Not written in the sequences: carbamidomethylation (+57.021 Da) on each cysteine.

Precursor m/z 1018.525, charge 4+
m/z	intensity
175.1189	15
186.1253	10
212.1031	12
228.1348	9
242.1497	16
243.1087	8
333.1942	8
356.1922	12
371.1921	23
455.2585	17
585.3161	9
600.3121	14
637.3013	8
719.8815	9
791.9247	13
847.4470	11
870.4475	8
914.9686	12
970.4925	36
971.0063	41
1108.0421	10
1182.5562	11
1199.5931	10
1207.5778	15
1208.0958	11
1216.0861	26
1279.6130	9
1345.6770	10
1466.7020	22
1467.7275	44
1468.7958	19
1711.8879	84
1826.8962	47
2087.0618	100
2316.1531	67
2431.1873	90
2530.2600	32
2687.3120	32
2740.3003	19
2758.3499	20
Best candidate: LQNVLNNQQFLAGTVDTQFIDENPELFQLRPAQNR, 0.90
Chemical formula: C179H280N52O57 | Intensity explained: 67% | Protein: Pyruvate carboxylase, mitochondrial (PC, P11498) | Species: Homo sapiens | Peptide ends: one end was not made by the enzyme | Stretches of unproven order: L1-Q2, L5-F10, L11-T14, T17-Q18, P24-R30, P31-N34
Fragment annotation: 175.12 [y1], 212.10 [int(NP)], 228.13 [int(LN)], 242.15 [b2], 243.11 [int(QN)], 356.19 [b3], 455.26 [b4], 585.32 [y5], 791.92 [y13(2+)], 847.45 [y14-H2O(2+)], 970.49 [y16(2+)], 1199.59 [b10], 1207.58 [y20-NH3(2+)], 1216.09 [y20(2+)], 1468.80 [y12], 1711.89 [y14], 1826.90 [y15], 2087.06 [y17], 2316.15 [y19], 2431.19 [y20], 2530.26 [y21]

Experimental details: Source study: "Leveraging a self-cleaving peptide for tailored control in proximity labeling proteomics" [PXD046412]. Organism(s): Homo sapiens. Recorded for this sample: material: cells; extract: streptavidin pull-down of biotinylated proteins. Digested with trypsin. Run on Q Exactive HF. Fragment m/z values are singly charged equivalents where a charge could be assigned, and as recorded otherwise.